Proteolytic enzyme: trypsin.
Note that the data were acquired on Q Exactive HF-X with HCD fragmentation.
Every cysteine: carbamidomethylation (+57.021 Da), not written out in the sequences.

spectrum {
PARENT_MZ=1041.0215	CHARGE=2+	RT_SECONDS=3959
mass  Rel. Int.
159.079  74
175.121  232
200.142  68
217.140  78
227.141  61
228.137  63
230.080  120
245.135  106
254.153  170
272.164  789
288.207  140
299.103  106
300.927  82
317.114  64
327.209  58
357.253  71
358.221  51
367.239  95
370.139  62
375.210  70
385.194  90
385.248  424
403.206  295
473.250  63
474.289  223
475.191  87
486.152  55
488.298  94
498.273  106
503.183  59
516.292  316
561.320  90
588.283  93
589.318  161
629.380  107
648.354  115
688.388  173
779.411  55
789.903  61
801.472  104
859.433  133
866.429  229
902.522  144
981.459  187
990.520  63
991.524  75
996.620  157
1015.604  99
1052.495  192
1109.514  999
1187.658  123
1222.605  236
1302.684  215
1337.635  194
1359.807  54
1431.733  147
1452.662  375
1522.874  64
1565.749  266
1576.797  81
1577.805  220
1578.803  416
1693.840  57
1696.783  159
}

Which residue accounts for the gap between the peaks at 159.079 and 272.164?
Gap of 113.085 observed, consistent with residue mass 113.084 for leucine or isoleucine (L/I).

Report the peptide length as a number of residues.
Number of residues: 19.

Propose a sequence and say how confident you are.
1. SAILMLDDIGADSMSSWIR: 99%

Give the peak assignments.
* 159.079 = b2
* 175.121 = y1
* 217.140 = int LM-CO
* 245.135 = int LM
* 254.153 = b3-H2O
* 272.164 = b3
* 288.207 = y2
* 357.253 = a4
* 358.221 = int ILM
* 367.239 = b4-H2O
* 385.248 = b4
* 473.250 = int LMLD
* 474.289 = y3
* 475.191 = int MLDD
* 488.298 = a5
* 516.292 = b5
* 561.320 = y4
* 629.380 = b6
* 648.354 = y5
* 859.433 = b8
* 866.429 = y7
* 981.459 = y8
* 1052.495 = y9
* 1109.514 = y10
* 1222.605 = y11
* 1337.635 = y12
* 1452.662 = y13
* 1565.749 = y14
* 1696.783 = y15

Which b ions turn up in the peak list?
b2, b3, b4, b5, b6 and b8.

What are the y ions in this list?
y1, y2, y3, y4, y5, y7, y8, y9, y10, y11, y12, y13, y14 and y15.